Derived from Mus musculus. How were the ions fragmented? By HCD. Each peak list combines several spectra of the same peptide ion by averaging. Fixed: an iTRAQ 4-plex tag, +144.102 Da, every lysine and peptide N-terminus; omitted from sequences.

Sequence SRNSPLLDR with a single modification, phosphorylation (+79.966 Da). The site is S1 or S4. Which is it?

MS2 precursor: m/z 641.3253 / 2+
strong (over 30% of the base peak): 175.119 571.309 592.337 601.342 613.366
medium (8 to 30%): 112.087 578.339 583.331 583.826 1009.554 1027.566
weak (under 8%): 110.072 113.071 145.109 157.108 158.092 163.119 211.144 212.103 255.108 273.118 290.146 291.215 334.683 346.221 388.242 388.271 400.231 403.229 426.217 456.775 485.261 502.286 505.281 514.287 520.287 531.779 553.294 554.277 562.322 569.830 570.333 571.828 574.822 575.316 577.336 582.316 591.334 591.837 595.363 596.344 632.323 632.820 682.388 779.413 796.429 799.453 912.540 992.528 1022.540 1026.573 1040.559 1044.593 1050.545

S4, not S1, is consistent with b2 at 388.242 and b3 at 502.286. site: S4 | peptide: SRNS[Phospho]PLLDR.

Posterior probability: 99%
Fragment annotation: 175.119 y1 | 290.146 y2 | 403.229 y3 | 613.366 y5 | 388.242 b2 | 502.286 b3 | 554.277 b8(2+) | 157.108 y1-H2O | 158.092 y1-NH3 | 273.118 y2-NH3 | 595.363 y5-H2O | 596.344 y5-NH3 | 682.388 y6-H3PO4 | 796.429 y7-H3PO4 | 485.261 b3-NH3 | 571.309 b4-H3PO4 | 334.683 b5-H3PO4(2+) | 1009.554 b8-H3PO4 | 505.281 b8-H3PO4(2+) | 592.337 parent-H3PO4(2+) | 632.323 parent-H2O(2+) | 632.820 parent-NH3(2+) | 211.144 int PL | 112.087 Imm-R-NH3 | 145.109 whole tag